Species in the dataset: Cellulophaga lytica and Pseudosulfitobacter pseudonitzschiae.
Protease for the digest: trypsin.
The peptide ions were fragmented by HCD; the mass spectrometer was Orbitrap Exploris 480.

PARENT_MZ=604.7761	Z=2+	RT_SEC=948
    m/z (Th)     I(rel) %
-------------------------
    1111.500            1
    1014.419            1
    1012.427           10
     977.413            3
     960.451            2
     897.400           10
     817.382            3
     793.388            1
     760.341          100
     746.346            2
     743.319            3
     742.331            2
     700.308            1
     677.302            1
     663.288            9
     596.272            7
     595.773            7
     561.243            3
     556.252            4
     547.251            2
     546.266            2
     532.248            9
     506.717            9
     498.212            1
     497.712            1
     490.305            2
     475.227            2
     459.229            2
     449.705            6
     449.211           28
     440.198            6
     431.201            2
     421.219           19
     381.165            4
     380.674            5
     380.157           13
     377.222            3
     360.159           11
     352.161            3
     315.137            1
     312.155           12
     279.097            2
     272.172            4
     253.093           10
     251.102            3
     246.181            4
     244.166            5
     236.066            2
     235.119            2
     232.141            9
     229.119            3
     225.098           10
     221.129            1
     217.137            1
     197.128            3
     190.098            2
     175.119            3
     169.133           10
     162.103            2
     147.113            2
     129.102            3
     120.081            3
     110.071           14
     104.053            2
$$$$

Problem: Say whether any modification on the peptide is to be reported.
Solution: Negative.

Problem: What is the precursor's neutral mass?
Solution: The m/z less the proton mass (1.00728), all multiplied by 2, is 1207.538 Da.

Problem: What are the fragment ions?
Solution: {"imm. M": 104.05, "imm. H": 110.07, "a2": 169.13, "y1": 175.12, "b2": 197.13, "int DH-CO": 225.10, "y2": 232.14, "int HP": 235.12, "int DH": 253.09, "b3": 312.16, "int VDH": 352.16, "y8^2": 380.67, "a4": 421.22, "b4-H2O": 431.20, "y9-H2O^2": 440.20, "b4": 449.21, "y5": 475.23, "y10-H2O^2": 497.71, "y10-H2O^2 iso1": 498.21, "y10^2": 506.72, "y6": 532.25, "b5": 546.27, "y11-H2O^2": 547.25, "y11^2": 556.25, "prec-H2O^2": 595.77, "prec-H2O^2 iso1": 596.27, "y7": 663.29, "b6": 677.30, "y8-H2O": 742.33, "y8-NH3": 743.32, "y8": 760.34, "y9": 897.40, "b10": 977.41, "y10": 1012.43, "y11": 1111.50}

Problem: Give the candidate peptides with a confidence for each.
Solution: PVDHPMGGGEGR
Confidence: very likely, 90%
Alternatives: -